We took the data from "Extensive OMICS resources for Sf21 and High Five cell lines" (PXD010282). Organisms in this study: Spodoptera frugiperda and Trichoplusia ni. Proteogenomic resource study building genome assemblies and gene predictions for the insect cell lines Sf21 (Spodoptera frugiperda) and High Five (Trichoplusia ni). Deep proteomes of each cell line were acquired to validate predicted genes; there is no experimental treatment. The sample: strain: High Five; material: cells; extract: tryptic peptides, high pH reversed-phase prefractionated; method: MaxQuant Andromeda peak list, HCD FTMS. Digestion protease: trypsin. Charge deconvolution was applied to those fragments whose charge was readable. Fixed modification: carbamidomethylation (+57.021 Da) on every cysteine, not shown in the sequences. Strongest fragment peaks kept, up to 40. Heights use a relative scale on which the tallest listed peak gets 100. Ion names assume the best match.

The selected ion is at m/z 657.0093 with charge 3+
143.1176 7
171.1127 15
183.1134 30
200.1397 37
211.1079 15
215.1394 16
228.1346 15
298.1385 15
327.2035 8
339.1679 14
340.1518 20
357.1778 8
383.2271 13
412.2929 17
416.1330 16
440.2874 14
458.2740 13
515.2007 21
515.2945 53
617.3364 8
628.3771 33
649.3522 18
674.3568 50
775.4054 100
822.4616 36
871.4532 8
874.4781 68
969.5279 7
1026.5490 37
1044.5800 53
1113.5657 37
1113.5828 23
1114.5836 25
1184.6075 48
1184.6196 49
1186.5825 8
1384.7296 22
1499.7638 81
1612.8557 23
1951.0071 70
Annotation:
* 1499.7638 = y15
* 515.2945 = y5
* 1184.6196 = y12
* 200.1397 = a2
* 1026.5490 = y10
* 822.4616 = y8
* 628.3771 = y6
* 1114.5836 = y11 13C
* 1612.8557 = y16
* 1113.5828 = y11
* 1384.7296 = y14
* 340.1518 = b3-NH3
* 649.3522 = y13++
* 228.1346 = b2
* 171.1127 = internal-LG
* 211.1079 = b2-NH3
* 339.1679 = b3-H2O
* 458.2740 = y4
* 383.2271 = y7++
* 1186.5825 = b12-H2O
* 871.4532 = y17++
* 357.1778 = b3
* 969.5279 = y9
* 143.1176 = internal-LG-CO
Sequence: QVEIN[Deamidated]SIASGFGHLGPVSR
Probability: 0.98
Elemental formula: C86H137N25O28